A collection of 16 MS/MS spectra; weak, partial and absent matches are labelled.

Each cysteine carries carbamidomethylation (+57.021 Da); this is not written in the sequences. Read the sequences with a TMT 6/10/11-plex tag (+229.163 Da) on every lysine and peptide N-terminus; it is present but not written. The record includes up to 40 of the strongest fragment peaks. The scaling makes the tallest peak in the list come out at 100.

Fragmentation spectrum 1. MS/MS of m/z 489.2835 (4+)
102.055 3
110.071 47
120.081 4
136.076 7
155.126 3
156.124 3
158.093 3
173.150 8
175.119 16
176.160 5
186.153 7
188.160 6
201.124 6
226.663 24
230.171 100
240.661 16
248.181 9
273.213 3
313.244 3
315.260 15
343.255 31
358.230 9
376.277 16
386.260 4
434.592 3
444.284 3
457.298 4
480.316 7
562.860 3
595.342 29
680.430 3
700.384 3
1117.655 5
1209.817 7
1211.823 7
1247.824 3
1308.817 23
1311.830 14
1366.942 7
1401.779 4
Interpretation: LHDIETENQKLR
Confidence: 0.99
Competing matches: none
PTMs: only the fixed ones; Precursor mass error: -0.0 ppm; From protein: Homeobox protein cut-like 1 (CUX1, P39880); Protein positions: 108-119; Order taken from the database: I4-E5, T6-E7, N8-L11
Fragment ions:
102.055,imm(E)
110.071,imm(H)
158.093,y1-NH3
175.119,y1
230.171,whole tag
240.661,b2(2+)
315.260,a1
343.255,b1
444.284,y5(2+)
480.316,b2
595.342,b3
1117.655,y7

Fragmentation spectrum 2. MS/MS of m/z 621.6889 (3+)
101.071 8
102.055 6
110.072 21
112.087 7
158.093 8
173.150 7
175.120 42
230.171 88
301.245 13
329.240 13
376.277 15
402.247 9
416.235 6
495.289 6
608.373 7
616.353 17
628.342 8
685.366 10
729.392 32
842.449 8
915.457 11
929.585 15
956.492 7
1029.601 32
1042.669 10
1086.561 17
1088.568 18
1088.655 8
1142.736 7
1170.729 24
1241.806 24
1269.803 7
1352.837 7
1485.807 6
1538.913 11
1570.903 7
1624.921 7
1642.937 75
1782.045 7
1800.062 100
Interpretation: GEGVKLQVM[Oxidation]ANSR
Confidence: 0.99
Competing matches: none
PTMs: oxidation on M9; Precursor mass error: -0.0 ppm; From protein: Lysine--tRNA ligase (KARS1, Q15046); Protein positions: 149-161; Order taken from the database: G1-E2, G3-K5, M9-S12
Fragment ions:
101.071,imm(Q)
102.055,imm(E)
112.087,imm(R-NH3)
158.093,y1-NH3
175.120,y1
230.171,whole tag
416.235,b2
929.585,b5
1042.669,b6
1142.736,a7
1170.729,b7
1241.806,a8
1269.803,b8
1352.837,b9-CH4SO

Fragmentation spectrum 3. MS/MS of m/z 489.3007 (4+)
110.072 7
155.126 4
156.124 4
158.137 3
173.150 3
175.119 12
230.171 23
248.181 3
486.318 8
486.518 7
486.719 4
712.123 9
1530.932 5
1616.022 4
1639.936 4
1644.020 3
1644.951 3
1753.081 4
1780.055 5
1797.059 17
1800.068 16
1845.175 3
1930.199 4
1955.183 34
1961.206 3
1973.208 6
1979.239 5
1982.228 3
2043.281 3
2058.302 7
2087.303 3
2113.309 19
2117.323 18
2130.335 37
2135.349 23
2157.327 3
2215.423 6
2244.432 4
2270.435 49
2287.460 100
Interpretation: KQQEAEKLHR
Confidence: 0.60
Competing matches: anything else, probability 0.40
Fragment ions:
110.072,imm(H)
175.119,y1
230.171,whole tag
1780.055,b9

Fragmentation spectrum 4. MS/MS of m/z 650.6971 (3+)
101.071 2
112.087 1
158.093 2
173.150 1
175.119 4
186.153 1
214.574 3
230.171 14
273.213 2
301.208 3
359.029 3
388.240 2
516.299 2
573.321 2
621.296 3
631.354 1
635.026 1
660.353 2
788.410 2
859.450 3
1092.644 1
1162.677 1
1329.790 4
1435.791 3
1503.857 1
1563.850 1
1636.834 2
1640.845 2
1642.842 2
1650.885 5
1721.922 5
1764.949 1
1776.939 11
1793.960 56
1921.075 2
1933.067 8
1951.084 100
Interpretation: ASQGSQALKSSQGSR
Confidence: 0.90
Competing matches: none
PTMs: only the fixed ones; Precursor mass error: -0.1 ppm; From protein: Uncharacterized protein C1orf198 (C1orf198, Q9H425); Protein positions: 158-172; Order taken from the database: L8-K9, Q12-S14
Fragment ions:
101.071,imm(Q)
112.087,imm(R-NH3)
158.093,y1-NH3
175.119,y1
230.171,whole tag
273.213,a1
301.208,b1
388.240,b2
516.299,b3
573.321,b4
621.296,y6
660.353,b5
788.410,b6
859.450,b7
1162.677,y9
1329.790,b9
1503.857,b11

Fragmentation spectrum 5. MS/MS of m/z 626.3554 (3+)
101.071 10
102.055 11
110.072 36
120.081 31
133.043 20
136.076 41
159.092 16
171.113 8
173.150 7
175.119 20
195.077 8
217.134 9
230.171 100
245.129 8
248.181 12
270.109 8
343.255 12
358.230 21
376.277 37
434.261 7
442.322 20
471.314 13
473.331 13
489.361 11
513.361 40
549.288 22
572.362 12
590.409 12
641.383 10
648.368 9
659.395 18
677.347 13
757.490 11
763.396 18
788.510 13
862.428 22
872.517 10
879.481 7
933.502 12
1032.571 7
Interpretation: GFDQQGLNPTTLK
Confidence: 0.99
Competing matches: none
PTMs: only the fixed ones; Precursor mass error: -0.9 ppm; From protein: Nuclear receptor coactivator 6 (NCOA6, Q14686); Protein positions: 1269-1281; Order taken from the database: G1-F2, Q5-G6, L7-N8, P9-T10
Fragment ions:
101.071,imm(Q)
120.081,imm(F)
230.171,whole tag
376.277,y1
434.261,b2
489.361,y2
549.288,b3
590.409,y3
677.347,b4
788.510,y5
862.428,b6

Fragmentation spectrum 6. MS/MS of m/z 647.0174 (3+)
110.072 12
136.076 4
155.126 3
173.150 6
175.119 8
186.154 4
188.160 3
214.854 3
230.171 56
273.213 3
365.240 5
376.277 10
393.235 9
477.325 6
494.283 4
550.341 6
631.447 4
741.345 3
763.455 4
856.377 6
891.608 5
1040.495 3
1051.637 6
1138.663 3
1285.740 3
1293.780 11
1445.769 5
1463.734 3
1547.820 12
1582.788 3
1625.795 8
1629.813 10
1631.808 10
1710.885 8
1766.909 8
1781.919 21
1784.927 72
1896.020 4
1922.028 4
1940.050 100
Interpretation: YTCSFCGKTK
Confidence: 0.90
Competing matches: none
PTMs: only the fixed ones; Precursor mass error: -0.4 ppm; Order taken from the database: G7-K8
Fragment ions:
136.076,imm(Y)
230.171,whole tag
365.240,a1
376.277,y1
393.235,b1
477.325,y2
494.283,b2
741.345,b4
891.608,y4
1051.637,y5
1285.740,y7
1445.769,y8

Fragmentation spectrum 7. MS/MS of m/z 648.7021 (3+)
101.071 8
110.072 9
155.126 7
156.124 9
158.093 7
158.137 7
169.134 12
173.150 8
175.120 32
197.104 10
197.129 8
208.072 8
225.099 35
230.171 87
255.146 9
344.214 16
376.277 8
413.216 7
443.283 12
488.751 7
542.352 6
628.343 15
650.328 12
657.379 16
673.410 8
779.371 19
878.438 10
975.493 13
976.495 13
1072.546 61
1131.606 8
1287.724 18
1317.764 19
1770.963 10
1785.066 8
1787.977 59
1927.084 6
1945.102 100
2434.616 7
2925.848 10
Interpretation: NVVDSSQKPTPSAR
Confidence: 0.90
Competing matches: none
PTMs: only the fixed ones; Precursor mass error: +0.1 ppm; From protein: Histone-lysine N-methyltransferase 2A (KMT2A, Q03164); Protein positions: 1236-1249; Order taken from the database: S5-K8, P9-A13
Fragment ions:
101.071,imm(Q)
158.093,y1-NH3
175.120,y1
230.171,whole tag
344.214,b1
413.216,y4-NH3
443.283,b2
542.352,b3
628.343,y6
657.379,b4
1287.724,y10

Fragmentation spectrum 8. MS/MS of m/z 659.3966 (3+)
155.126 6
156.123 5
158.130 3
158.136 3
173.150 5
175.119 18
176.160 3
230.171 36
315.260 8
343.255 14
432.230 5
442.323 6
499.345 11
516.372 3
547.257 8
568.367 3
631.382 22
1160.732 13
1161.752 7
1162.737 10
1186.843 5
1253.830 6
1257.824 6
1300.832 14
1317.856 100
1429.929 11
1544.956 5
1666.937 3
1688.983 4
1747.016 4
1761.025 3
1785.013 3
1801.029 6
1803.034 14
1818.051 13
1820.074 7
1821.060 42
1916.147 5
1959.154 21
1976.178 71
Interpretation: SDDNEKALKIR
Confidence: 0.90
Competing matches: none
PTMs: only the fixed ones; Precursor mass error: +0.5 ppm; From protein: Adenylate kinase 2, mitochondrial (AK2, P54819); Protein positions: 176-186; Order taken from the database: S1-D2, N4-E5, K6-K9
Fragment ions:
175.119,y1
230.171,whole tag
432.230,b2
547.257,b3
1186.843,y6
1429.929,y8
1544.956,y9
1688.983,b9
1976.178,precursor

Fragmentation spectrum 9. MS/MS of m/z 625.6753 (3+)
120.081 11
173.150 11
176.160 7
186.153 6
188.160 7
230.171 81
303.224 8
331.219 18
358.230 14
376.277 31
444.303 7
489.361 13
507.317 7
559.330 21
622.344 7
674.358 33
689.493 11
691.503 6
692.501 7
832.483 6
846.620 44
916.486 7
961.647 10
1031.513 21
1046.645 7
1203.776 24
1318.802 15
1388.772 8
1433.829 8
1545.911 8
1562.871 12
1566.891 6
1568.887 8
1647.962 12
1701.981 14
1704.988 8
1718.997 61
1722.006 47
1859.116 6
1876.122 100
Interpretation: QPPSQFEPLDMK
Confidence: 0.90
Competing matches: none
PTMs: only the fixed ones; Precursor mass error: +1.4 ppm; From protein: DNA replication licensing factor MCM7 (MCM7, P33993); Protein positions: 546-557; Order taken from the database: P2-E7, P8-L9
Fragment ions:
120.081,imm(F)
230.171,whole tag
358.230,b1
376.277,y1
507.317,y2
622.344,y3
832.483,y5

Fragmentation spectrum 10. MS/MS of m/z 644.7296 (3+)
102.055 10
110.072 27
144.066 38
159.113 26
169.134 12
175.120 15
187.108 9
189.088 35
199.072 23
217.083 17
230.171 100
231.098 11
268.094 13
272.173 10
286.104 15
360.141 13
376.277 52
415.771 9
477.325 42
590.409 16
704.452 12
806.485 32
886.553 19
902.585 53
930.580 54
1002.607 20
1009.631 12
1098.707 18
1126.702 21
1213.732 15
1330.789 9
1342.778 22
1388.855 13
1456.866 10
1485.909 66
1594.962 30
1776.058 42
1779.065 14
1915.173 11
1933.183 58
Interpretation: NKAGTPVSELTK
Confidence: 0.99
Competing matches: none
PTMs: only the fixed ones; Precursor mass error: +0.5 ppm; From protein: NEDD4-binding protein 1 (N4BP1, O75113); Protein positions: 238-249; Order taken from the database: N1-T5, P6-V7
Fragment ions:
102.055,imm(E)
230.171,whole tag
376.277,y1
477.325,y2
590.409,y3
806.485,y5
902.585,a5
930.580,b5
1002.607,y7
1009.631,b6-H2O
1098.707,a7
1126.702,b7
1213.732,b8
1342.778,b9

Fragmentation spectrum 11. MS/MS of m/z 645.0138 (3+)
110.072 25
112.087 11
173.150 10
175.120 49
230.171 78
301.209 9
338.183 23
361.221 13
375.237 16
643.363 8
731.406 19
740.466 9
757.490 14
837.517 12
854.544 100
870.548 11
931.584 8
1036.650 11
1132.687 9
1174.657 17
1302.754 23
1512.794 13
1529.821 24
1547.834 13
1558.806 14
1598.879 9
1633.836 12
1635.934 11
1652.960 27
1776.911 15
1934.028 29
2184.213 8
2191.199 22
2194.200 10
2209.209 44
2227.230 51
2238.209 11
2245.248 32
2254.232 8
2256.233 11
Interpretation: APKDSEEIDDVTR
Confidence: 0.90
Competing matches: none
PTMs: only the fixed ones; Precursor mass error: -0.5 ppm; From protein: RNA-binding motif protein, X-linked 2 (RBMX2, Q9Y388); Protein positions: 117-129; Order taken from the database: P2-D4, S5-D10, V11-T12
Fragment ions:
112.087,imm(R-NH3)
175.120,y1
230.171,whole tag
301.209,b1
375.237,y3
870.548,b4
1558.806,b10

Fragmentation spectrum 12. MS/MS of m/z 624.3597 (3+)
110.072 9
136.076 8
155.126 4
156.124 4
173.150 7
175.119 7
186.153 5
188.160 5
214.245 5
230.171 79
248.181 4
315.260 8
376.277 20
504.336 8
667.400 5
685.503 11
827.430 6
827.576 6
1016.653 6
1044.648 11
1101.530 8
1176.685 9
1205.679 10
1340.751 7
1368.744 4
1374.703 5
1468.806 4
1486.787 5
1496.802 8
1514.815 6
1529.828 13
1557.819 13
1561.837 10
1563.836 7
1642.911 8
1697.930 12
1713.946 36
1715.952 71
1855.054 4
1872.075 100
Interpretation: LAKGSECYQK
Confidence: 0.90
Competing matches: none
PTMs: only the fixed ones; Precursor mass error: -1.0 ppm; From protein: Cell division cycle protein 27 homolog (CDC27, P30260); Protein positions: 131-140; Order taken from the database: L1-E6
Fragment ions:
136.076,imm(Y)
230.171,whole tag
315.260,a1
376.277,y1
504.336,y2
667.400,y3
827.430,y4
1016.653,a6
1044.648,b6

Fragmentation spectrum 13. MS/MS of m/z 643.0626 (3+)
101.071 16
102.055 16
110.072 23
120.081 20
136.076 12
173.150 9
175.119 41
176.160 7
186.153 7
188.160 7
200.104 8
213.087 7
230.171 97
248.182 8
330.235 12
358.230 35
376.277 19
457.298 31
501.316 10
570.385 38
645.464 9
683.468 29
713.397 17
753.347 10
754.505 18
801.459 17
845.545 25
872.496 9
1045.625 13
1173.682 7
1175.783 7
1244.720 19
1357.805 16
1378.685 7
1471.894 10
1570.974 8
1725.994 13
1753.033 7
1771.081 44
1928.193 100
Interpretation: QVLLAQAEAEKIR
Confidence: 0.99
Competing matches: none
PTMs: only the fixed ones; Precursor mass error: -0.4 ppm; From protein: Flotillin-2 (FLOT2, Q14254); Protein positions: 308-320; Order taken from the database: A7-E8, A9-E10, K11-I12
Fragment ions:
101.071,imm(Q)
102.055,imm(E)
175.119,y1
230.171,whole tag
330.235,a1
358.230,b1
457.298,b2
570.385,b3
645.464,y3
683.468,b4
754.505,b5
845.545,y5
1045.625,y7
1173.682,y8
1244.720,y9
1357.805,y10

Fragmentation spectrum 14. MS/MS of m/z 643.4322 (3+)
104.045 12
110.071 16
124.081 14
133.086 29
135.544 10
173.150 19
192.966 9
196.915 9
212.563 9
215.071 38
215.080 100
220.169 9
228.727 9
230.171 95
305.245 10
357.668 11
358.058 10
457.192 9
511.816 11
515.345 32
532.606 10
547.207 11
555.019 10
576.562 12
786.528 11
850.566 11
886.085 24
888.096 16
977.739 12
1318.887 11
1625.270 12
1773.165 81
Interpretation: KGAAIPAKGAK
Confidence: 0.60
Competing matches: anything else, probability 0.40
Fragment ions:
230.171,whole tag
515.345,y6(2+)
786.528,b4

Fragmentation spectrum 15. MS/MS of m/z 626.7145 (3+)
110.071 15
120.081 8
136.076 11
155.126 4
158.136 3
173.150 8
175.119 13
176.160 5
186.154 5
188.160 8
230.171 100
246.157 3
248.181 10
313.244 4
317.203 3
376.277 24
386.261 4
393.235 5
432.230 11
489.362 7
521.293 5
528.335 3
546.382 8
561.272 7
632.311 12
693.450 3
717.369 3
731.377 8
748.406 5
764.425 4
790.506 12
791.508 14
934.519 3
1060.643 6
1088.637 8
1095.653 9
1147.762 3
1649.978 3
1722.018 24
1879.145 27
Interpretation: SDEAVKPFGLK
Confidence: 0.99
Competing matches: none
PTMs: only the fixed ones; Precursor mass error: -0.8 ppm; From protein: Fatty acid synthase (FASN, P49327); Protein positions: 523-533; Order taken from the database: none
Fragment ions:
120.081,imm(F)
230.171,whole tag
317.203,b1
376.277,y1
432.230,b2
489.362,y2
546.382,y3
561.272,b3
632.311,b4
693.450,y4
731.377,b5
790.506,y5
1060.643,a6
1088.637,b6
1147.762,y6

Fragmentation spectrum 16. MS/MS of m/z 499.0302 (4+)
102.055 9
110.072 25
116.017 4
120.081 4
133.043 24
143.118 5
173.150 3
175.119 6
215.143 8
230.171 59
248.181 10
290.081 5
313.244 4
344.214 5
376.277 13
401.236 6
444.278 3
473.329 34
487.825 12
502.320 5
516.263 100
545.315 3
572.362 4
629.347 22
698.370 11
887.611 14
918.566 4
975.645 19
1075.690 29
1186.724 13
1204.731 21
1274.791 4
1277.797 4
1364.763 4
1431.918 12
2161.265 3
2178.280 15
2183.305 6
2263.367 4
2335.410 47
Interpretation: NGDICETSGKPK
Confidence: 0.99
Competing matches: none
PTMs: only the fixed ones; Precursor mass error: -0.1 ppm; From protein: Survival motor neuron protein (SMN1, Q16637); Protein positions: 56-67; Order taken from the database: G9-K10
Fragment ions:
102.055,imm(E)
133.043,imm(C(cam))
230.171,whole tag
290.081,int. CE
344.214,b1
376.277,y1
401.236,b2
473.329,y2
487.825,y5(2+)
502.320,int. SGK
516.263,b3
629.347,b4
887.611,y4
1075.690,y6
1186.724,y7-H2O
1204.731,y7
1364.763,y8

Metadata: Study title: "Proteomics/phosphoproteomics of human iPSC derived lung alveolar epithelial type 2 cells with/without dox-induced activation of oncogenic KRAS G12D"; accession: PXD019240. The biological material was derived from Homo sapiens. Enzyme used for proteolysis: trypsin. Spectra from Q Exactive HF-X. Where isotope peaks gave a fragment's charge, it was converted to its singly charged m/z.